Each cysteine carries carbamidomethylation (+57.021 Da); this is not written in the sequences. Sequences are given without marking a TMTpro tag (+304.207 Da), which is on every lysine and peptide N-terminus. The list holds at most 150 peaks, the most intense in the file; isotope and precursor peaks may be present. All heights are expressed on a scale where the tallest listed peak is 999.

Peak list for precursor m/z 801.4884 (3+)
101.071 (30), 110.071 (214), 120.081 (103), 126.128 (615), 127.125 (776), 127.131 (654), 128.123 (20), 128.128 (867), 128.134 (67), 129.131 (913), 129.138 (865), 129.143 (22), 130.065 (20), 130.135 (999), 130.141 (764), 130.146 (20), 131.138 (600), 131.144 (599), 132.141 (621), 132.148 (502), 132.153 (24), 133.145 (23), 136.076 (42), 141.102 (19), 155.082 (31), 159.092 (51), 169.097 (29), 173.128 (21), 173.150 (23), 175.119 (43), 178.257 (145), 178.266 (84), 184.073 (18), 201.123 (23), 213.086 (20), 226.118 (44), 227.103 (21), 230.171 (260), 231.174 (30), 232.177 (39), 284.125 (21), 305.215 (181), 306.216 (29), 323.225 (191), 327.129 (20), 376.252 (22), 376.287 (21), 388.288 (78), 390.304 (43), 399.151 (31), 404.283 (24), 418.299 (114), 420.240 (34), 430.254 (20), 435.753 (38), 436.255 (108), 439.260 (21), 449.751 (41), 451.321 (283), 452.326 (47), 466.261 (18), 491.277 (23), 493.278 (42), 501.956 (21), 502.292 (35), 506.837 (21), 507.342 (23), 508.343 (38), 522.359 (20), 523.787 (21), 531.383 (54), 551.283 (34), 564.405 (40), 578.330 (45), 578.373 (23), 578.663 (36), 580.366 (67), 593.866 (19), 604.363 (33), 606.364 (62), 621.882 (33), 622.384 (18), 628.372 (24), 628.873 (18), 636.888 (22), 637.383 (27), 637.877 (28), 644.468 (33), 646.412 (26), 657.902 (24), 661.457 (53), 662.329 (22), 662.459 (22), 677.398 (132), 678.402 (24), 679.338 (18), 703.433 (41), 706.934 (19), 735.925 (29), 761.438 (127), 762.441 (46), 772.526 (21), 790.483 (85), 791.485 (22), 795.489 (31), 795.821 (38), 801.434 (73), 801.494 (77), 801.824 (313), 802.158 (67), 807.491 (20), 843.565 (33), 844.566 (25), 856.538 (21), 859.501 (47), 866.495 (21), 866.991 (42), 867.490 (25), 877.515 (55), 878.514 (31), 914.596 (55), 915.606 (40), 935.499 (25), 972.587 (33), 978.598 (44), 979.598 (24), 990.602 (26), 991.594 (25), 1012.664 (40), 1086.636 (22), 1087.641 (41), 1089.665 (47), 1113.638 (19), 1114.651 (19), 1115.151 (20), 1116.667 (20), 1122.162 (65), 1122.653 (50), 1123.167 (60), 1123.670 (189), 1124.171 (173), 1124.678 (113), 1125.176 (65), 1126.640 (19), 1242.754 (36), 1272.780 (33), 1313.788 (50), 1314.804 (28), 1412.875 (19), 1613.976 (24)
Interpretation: MGLAISLVATEKEK [0.99]
Modified residues: only the fixed ones
Elemental formula: C89[13C]21H191N19[15N]6O30S
Theoretical neutral mass: 2401.4436 Da
Mass error: -0.1 ppm
Precursor neutral mass: 2401.443 Da
Residues whose order the peaks leave open: T10-E11
Identified fragments:
tag reporter 126.128
tag reporter 127.125
tag reporter 127.131
tag reporter 128.123
tag reporter 128.128
tag reporter 128.134
tag reporter 129.131
tag reporter 129.138
tag reporter 129.143
tag reporter 130.135
tag reporter 130.141
tag reporter 130.146
tag reporter 131.138
tag reporter 131.144
tag reporter 132.141
tag reporter 132.148
tag reporter 132.153
tag reporter 133.145
tag ion 305.215
tag ion 13C 306.216
b1 436.255
y1 451.321
y1 13C 452.326
b2 493.278
y3^2+ 506.837
y3^2+ 13C 507.342
a3 578.373
y2 580.366
b3 606.364
y5^2+ 621.882
y5^2+ 13C 622.384
b4 677.398
b4 13C 678.402
y7^2+ 706.934
b5 790.483
b5 13C 791.485
parent-18^3+ 795.489
parent-18^3+ 13C 795.821
parent^3+ 801.494
b6-18 859.501
b6 877.515
b6 13C 878.514
b7-18 972.587
b7 990.602
y3 1012.664
b8 1089.665
y5 1242.754
y6 1313.788
y7 1412.875
Probably mixed in: LLLQAAPQFHPGYPLK [z=3] - b2 531.383, y2 564.405, b3 644.468, y3 661.457, b4 772.526, b5 843.565, b6 914.596, y6 978.598

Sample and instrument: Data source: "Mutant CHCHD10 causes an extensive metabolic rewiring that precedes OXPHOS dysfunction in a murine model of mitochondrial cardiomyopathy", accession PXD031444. Taxonomy: Mus musculus. Recorded for this sample: material: heart. Peptides were generated by digestion with trypsin. Mass spectrometer Orbitrap Fusion Lumos, fragmentation HCD.